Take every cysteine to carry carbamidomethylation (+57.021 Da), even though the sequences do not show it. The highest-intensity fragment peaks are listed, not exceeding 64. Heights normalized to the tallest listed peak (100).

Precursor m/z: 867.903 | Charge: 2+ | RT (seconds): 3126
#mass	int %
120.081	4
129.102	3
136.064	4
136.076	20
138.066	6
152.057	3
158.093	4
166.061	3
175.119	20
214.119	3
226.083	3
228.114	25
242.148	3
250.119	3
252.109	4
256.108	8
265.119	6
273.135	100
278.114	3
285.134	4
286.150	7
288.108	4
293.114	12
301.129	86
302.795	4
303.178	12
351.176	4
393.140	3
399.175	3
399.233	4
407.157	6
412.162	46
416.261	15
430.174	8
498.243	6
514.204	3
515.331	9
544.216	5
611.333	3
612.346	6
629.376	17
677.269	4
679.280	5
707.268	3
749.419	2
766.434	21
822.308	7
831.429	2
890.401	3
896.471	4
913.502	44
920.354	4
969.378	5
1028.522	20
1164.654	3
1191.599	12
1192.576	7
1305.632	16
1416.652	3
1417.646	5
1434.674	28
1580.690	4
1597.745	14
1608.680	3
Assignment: HYENYDFHNVIQR (secure)
Theoretical neutral mass: 1733.7910 Da | Cleavages seen: 12 of 12 | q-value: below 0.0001 | Organism: Proteus mirabilis
Fragment matches: 120.081 -> immonium F; 136.076 -> immonium Y; 158.093 -> y1-NH3; 175.119 -> y1; 214.119 -> int(NV); 242.148 -> int(IQ); 250.119 -> int(NY-CO); 252.109 -> int(HN); 265.119 -> int(YE-CO); 273.135 -> a2; 278.114 -> int(NY); 285.134 -> int(FH); 286.150 -> y2-NH3; 293.114 -> int(YE); 301.129 -> b2; 303.178 -> y2; 351.176 -> int(HNV); 393.140 -> int(NYD); 399.175 -> int(FHN); 399.233 -> y3-NH3; 407.157 -> int(YEN); 412.162 -> b3-H2O; 416.261 -> y3; 430.174 -> b3; 498.243 -> int(FHNV); 514.204 -> int(DFHN); 515.331 -> y4; 544.216 -> b4; 612.346 -> y5-NH3; 629.376 -> y5; 766.434 -> y6; 822.308 -> b6; 896.471 -> y7-NH3; 913.502 -> y7; 969.378 -> b7; 1028.522 -> y8; 1191.599 -> y9; 1305.632 -> y10; 1416.652 -> y11-H2O; 1417.646 -> y11-NH3; 1434.674 -> y11; 1597.745 -> y12

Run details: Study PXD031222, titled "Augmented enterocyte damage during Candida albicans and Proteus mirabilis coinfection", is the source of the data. Organisms in this study: Candida albicans and Proteus mirabilis HI4320. Experimental condition: strain: HI4320; medium: KBM cell culture medium; treatment: none (unconditioned medium); time: 5 h. The proteins were cleaved with trypsin. Instrument used: Q Exactive HF.